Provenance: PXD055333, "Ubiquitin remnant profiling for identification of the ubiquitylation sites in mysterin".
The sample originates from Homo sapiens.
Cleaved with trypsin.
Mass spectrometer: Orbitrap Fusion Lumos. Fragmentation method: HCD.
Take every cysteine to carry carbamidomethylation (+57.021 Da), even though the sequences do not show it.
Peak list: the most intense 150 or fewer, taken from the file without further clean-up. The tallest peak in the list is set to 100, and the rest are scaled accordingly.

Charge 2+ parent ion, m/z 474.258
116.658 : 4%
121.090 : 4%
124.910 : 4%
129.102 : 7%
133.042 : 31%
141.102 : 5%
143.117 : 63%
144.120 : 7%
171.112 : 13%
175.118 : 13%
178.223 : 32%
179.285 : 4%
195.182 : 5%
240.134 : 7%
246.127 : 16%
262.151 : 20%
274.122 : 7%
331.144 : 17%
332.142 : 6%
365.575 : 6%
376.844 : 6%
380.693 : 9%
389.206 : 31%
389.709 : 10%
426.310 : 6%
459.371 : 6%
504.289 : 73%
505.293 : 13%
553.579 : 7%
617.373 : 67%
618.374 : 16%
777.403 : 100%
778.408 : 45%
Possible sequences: {"GLCLK[+114.0429]SR": "50%", "GLCIK[+114.0429]SR": "50%"}
Mass alone cannot separate the I and L versions.
Matched peaks (best match): y5 at 777.403, y3 at 504.289, y4 at 617.373, a2 at 143.117, y5 13C at 778.408, immonium C(cam) at 133.042, y5^2+ at 389.206, y2 at 262.151, b3 at 331.144, y4 13C at 618.374, internal LC-CO at 246.127, y3 13C at 505.293, y1 at 175.118, b2 at 171.112, y5^2+ 13C at 389.709, y5-NH3^2+ at 380.693, internal LC at 274.122, a2 13C at 144.120